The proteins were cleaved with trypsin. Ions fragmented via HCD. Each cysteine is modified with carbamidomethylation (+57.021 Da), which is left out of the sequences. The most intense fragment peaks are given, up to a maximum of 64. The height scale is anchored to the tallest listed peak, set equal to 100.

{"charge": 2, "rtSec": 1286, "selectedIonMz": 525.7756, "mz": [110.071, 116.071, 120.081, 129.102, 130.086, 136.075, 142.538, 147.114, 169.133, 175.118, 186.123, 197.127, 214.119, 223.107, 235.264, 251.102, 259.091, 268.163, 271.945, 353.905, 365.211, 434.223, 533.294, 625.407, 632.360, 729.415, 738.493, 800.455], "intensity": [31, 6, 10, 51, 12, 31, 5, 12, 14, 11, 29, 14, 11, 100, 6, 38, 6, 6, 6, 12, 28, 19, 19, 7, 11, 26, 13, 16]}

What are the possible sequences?
1) SYAPVVSAEK, probability 0.99

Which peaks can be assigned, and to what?
  129.102 y1-H2O
  130.086 y1-NH3
  136.075 imm(Y)
  147.114 y1
  169.133 int(PV-CO)
  197.127 int(PV)
  223.107 a2
  251.102 b2
  365.211 y7^2
  434.223 y4
  533.294 y5
  632.360 y6
  729.415 y7
  800.455 y8

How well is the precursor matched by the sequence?
A theoretical m/z of 525.7769 puts the error at -2.5 ppm.